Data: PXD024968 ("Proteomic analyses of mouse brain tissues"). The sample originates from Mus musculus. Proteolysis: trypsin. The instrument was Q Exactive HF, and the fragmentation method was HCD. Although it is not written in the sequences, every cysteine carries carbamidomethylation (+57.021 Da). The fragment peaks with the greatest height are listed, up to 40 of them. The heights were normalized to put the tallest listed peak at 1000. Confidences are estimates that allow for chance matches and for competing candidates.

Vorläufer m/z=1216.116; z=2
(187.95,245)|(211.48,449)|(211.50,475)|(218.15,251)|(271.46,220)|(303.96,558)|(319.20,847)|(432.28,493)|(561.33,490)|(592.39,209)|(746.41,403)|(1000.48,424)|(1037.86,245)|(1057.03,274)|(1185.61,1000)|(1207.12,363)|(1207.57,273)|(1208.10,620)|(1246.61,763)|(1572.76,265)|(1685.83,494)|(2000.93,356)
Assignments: y2 +AK = 218.15 | y3 +T = 319.20 | y4 +L = 432.28 | y5 +E = 561.33 | y7 +NA = 746.41 | y11 = 1246.61 | b10 = 1185.61 | b14 = 1685.83 | b17++ +NAE = 1000.48 | b18++ +L = 1057.03 | precursor-H2O++ = 1207.12
Match: IKELTERAEDEEEINAELTAK [90%]
Mods: none
Formula: C102H171N27O41
Calculated monoisotopic mass: 2430.2126 Da
Matched intensity: 60%
Bonds covered: 6 of 20
Source protein: Myosin-4 (Myh4, Q5SX39)
Neutral mass: 2430.217 Da